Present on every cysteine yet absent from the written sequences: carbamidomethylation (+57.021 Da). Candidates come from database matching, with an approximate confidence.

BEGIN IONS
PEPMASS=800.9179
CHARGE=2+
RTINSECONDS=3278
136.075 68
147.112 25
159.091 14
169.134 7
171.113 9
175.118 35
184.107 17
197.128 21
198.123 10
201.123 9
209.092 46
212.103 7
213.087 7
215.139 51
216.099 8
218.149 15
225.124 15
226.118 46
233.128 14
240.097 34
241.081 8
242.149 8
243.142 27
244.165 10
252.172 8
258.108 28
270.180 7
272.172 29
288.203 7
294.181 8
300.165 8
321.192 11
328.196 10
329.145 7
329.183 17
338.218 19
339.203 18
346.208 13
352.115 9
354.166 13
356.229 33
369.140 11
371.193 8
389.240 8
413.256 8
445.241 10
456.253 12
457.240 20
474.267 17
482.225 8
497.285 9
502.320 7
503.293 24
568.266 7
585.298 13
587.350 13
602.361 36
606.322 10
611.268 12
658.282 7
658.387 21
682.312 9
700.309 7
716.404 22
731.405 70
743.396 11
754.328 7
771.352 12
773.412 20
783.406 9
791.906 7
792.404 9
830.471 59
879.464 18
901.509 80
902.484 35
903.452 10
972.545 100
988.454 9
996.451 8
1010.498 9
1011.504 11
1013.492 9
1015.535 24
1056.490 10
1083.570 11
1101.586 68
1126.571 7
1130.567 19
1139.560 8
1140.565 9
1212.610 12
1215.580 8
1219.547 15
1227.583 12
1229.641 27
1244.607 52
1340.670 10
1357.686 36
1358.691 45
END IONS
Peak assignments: 972.545 y9, 901.509 y8, 731.405 y6, 1101.586 y10, 830.471 y7, 215.139 a2, 1358.691 y12, 602.361 y5, 175.118 y1, 1229.641 y11, 503.293 y4, 329.183 internal SQL, 225.124 b2-H2O, 354.166 b3-H2O, 1212.610 y11-NH3, 611.268 b5-H2O, 771.352 b7, 1083.570 y10-H2O, 606.322 y11-H2O++, 1340.670 y12-H2O, 792.404 precursor-NH3++, 371.193 internal IEQ, 242.149 internal AAV, 482.225 b4-H2O, 700.309 b6, 288.203 y2, 791.906 precursor-H2O++, 329.145 internal QEA, 754.328 b7-NH3
Proposed peptide: EIEQEAAVEVSQLR
Posterior probability: 99%
Monoisotopic mass: 1599.8104 Da
Precursor error: +6.8 ppm
Explained intensity: 40%
Source protein: Cytochrome b-c1 complex subunit Rieske, mitochondrial (LOC113936090, A0A6J2F0D7)
Species: Zalophus californianus
Residues whose order the peaks leave open: E1-I2, S11-Q12
Likely co-fragmented peptide: NKLNDLEDALQQAK (2+), giving 147.112 y1, 218.149 y2, 346.208 y3, 356.229 b3, 474.267 y4, 585.298 b5, 587.350 y5, 658.387 y6, 773.412 y7, 1013.492 b9, 1015.535 y9, 1126.571 b10, 1130.567 y10, 1244.607 y11, 1357.686 y12

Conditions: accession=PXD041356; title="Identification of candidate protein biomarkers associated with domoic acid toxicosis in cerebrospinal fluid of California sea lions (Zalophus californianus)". The biological material was derived from Zalophus californianus. The enzyme used for digestion was trypsin. The instrument was Orbitrap Fusion Lumos.